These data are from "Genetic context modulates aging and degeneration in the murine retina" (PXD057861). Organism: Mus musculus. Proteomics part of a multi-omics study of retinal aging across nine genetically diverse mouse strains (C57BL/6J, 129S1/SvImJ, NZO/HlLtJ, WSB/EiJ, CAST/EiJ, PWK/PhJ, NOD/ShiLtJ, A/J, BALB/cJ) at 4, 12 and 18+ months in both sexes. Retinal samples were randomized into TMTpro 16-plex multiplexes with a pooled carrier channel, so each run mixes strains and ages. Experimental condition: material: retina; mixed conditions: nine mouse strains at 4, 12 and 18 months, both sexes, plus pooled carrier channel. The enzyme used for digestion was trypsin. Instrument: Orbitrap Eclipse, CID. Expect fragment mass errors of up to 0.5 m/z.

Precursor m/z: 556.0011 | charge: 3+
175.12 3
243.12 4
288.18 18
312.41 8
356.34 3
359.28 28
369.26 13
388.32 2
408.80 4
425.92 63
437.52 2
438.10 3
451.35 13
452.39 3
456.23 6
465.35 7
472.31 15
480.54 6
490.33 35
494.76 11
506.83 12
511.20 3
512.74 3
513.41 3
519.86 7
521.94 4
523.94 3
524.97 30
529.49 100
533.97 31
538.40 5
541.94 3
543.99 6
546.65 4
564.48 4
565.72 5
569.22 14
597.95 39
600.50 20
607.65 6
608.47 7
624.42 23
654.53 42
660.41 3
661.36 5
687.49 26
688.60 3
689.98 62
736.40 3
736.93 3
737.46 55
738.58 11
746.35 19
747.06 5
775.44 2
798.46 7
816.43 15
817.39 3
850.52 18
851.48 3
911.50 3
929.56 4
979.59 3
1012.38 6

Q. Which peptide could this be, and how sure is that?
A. (+304.21)-YGVLLESAGIALR
Certainty: very strong

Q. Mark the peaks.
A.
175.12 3 y(1)
243.12 4 n/a
288.18 18 y(2)
312.41 8 n/a
356.34 3 n/a
359.28 28 y(3)
369.26 13 b(4)^2
388.32 2 n/a
408.80 4 y(8)^2
425.92 63 b(5)^2
437.52 2 n/a
438.10 3 n/a
451.35 13 n/a
452.39 3 n/a
456.23 6 n/a
465.35 7 y(9)^2
472.31 15 y(4)
480.54 6 n/a
490.33 35 b(6)^2
494.76 11 n/a
506.83 12 n/a
511.20 3 n/a
512.74 3 n/a
513.41 3 n/a
519.86 7 n/a
521.94 4 y(10)^2
523.94 3 n/a
524.97 30 b(7)-H2O^2
529.49 100 y(5)
533.97 31 b(7)^2
538.40 5 n/a
541.94 3 n/a
543.99 6 n/a
546.65 4 n/a
564.48 4 n/a
565.72 5 n/a
569.22 14 b(8)^2
597.95 39 b(9)^2
600.50 20 n/a
607.65 6 n/a
608.47 7 n/a
624.42 23 b(3)
654.53 42 b(10)^2
660.41 3 n/a
661.36 5 n/a
687.49 26 y(7)
688.60 3 y(7) isotope
689.98 62 b(11)^2
736.40 3 n/a
736.93 3 n/a
737.46 55 b(4)
738.58 11 b(4) isotope
746.35 19 b(12)^2
747.06 5 n/a
775.44 2 n/a
798.46 7 y(8)-H2O
816.43 15 y(8)
817.39 3 y(8) isotope
850.52 18 b(5)
851.48 3 b(5) isotope
911.50 3 y(9)-H2O
929.56 4 y(9)
979.59 3 b(6)
1012.38 6 n/a